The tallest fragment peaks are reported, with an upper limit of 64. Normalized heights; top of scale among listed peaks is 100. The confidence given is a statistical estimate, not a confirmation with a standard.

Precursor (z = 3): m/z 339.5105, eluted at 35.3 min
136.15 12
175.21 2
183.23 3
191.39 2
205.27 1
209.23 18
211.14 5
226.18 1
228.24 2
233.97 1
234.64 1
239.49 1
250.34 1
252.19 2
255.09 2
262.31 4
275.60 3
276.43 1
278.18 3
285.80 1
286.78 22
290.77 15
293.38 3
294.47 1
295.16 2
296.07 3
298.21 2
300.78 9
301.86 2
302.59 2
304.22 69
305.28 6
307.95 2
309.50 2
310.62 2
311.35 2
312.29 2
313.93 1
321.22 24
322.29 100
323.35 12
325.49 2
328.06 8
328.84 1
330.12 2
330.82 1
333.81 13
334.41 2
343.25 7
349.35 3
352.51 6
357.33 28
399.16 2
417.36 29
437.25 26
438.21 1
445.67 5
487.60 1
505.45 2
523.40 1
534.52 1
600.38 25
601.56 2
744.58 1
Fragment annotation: imm(Y) at 136.15, y(3)++ at 209.23, y(4)++ at 290.77, b(5)++ at 300.78, y(2) at 304.22, parent-H2O+++ at 333.81, b(6)++ at 357.33, y(3) at 417.36, b(4) at 437.25, b(4) 13C at 438.21, b(5) at 600.38, b(5) 13C at 601.56
Sequence: DHLAYLER
Estimated confidence: 95%
Chemical formula: C45H69N13O14 | Calculated mass: 1015.5087 Da | Error: +1.0 ppm | Bond coverage: 3 of 7 | Neutral mass: 1015.510 Da | Residues whose order the peaks leave open: D1-A4, E7-R8

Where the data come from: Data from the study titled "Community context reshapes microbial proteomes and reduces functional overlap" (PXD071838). The enzyme used for digestion was trypsin. Fragmented by CID. Fragment m/z values are accurate only to about 0.5.